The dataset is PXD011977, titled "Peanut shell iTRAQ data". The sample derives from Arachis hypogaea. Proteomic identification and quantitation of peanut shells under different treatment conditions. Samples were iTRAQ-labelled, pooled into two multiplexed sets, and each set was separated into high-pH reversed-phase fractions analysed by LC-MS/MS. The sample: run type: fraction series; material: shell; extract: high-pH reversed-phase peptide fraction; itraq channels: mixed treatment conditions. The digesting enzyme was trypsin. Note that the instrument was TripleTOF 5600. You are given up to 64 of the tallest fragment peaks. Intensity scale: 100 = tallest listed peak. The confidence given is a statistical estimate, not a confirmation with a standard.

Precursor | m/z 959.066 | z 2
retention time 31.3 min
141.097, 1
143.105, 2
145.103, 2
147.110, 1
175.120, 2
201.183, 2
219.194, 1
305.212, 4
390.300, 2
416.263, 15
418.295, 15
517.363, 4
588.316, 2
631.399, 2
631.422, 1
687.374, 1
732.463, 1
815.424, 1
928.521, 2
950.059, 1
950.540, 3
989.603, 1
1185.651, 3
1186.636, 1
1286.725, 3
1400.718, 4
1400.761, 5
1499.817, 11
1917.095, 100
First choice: [+304.2054]-IVNTGTVLQVGDGIAR (99%)
Mods: an iTRAQ 8-plex tag on the N-terminus
Molecular formula: C76[13C]7H145N24[15N]O26
Monoisotopic mass: 1916.0998 Da
Explained intensity: 92%
Bonds covered: 10 of 15
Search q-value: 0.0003
Fragment assignments: 175.120: y1, 416.263: y4, 588.316: y6, 687.374: y7, 815.424: y8, 928.521: y9, 1185.651: y12, 1286.725: y13, 1400.761: y14, 1499.817: y15, 418.295: b1, 517.363: b2, 631.399: b3, 732.463: b4, 989.603: b7, 390.300: a1, 950.059: precursor-H2O^2, 950.540: precursor-NH3^2, 1917.095: precursor, 305.212: cleaved tag